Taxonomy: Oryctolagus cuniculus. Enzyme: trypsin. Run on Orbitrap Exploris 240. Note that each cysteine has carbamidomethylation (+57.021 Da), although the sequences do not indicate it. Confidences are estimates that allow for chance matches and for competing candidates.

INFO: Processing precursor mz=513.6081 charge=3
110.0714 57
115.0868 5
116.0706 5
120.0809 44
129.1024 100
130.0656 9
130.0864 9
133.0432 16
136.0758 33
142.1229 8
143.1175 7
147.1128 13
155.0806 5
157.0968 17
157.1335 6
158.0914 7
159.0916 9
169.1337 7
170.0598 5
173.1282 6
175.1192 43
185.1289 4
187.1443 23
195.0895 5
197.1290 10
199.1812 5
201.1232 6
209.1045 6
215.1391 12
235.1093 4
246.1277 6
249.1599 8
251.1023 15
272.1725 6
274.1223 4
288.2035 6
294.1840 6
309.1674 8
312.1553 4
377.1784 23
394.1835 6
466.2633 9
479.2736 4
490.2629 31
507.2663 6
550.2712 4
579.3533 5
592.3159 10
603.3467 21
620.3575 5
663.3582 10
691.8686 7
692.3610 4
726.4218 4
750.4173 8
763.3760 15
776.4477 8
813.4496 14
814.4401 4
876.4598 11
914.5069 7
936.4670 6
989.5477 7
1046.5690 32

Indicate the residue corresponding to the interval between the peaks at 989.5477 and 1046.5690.
Taking the difference yields 57.0213, in agreement with glycine (G), residue mass 57.0215.

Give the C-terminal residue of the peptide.
R, arginine.

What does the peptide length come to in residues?
15 residues long.

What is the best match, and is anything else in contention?
- GVAGAHGLLCLLSDR (99%)

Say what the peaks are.
m/z 110.0714: imm H
m/z 129.1024: a2
m/z 133.0432: imm C(cam)
m/z 157.0968: b2
m/z 158.0914: y1-NH3
m/z 173.1282: int(LS-CO)
m/z 175.1192: y1
m/z 195.0895: int(HG)
m/z 201.1232: int(LS)
m/z 209.1045: int(AH)
m/z 246.1277: int(LC-CO)
m/z 274.1223: int(LC)
m/z 377.1784: y3
m/z 490.2629: y4
m/z 550.2712: b7
m/z 592.3159: y10^2
m/z 603.3467: y5
m/z 663.3582: b8
m/z 691.8686: y13^2
m/z 763.3760: y6
m/z 776.4477: b9
m/z 876.4598: y7
m/z 936.4670: b10
m/z 989.5477: y8
m/z 1046.5690: y9
Probably co-isolated: LTSFITAFK [z=2] - y1 147.1128, b2 215.1391, y2 294.1840, y4 466.2633, y5 579.3533, y6 726.4218, y7 813.4496